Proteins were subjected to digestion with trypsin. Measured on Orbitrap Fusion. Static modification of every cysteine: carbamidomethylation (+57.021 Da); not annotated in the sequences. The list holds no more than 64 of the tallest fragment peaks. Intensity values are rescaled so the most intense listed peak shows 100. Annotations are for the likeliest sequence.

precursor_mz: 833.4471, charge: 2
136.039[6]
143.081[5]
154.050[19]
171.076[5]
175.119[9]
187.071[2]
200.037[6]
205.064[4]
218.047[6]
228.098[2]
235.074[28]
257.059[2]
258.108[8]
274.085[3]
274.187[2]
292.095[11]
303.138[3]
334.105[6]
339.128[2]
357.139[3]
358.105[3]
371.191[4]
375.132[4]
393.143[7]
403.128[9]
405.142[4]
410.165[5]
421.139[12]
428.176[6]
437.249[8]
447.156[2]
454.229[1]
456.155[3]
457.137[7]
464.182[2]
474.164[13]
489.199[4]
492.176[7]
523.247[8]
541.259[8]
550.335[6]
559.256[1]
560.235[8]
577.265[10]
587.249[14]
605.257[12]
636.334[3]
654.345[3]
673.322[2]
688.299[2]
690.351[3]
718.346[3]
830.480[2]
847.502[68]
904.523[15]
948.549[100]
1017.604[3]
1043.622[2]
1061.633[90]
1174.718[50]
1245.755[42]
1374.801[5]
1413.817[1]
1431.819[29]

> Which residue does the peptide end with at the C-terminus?
Arginine, R.

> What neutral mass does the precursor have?
Take the m/z, subtract 1.00728, multiply what remains by 2, and you get 1664.880 Da.

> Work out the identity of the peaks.
y(1) = 175.119; y(2) = 274.187; y(3) = 437.249; y(4) = 550.335; y(7) = 847.502; y(8) = 948.549; y(9) = 1061.633; y(10) = 1174.718; y(11) = 1245.755; y(12) = 1374.801; y(13) = 1431.819; b(2) = 235.074; b(3) = 292.095; b(4) = 421.139; b(5) = 492.176; b(6) = 605.257; b(7) = 718.346; y(7)-17 = 830.480; y(9)-18 = 1043.622; y(13)-18 = 1413.817; b(2)-64 = 171.076; b(3)-64 = 228.098; b(3)-18 = 274.085; b(4)-64 = 357.139; b(4)-18 = 403.128; b(5)-64 = 428.176; b(5)-18 = 474.164; b(6)-64 = 541.259; b(6)-18 = 587.249; b(7)-64 = 654.345; a(4) = 393.143; a(5) = 464.182; a(6) = 577.265; a(7) = 690.351; GE internal = 187.071; M[+15.9949]G internal = 205.064; GEA internal = 258.108; M[+15.9949]GE internal = 334.105; GEAL internal = 371.191; M[+15.9949]GEA internal = 405.142

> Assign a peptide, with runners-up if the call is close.
1. SM[+15.9949]GEALITPTVIYVR (0.99)

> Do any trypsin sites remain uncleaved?
No missed cleavages.

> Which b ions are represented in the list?
b2, b3, b4, b5, b6 and b7.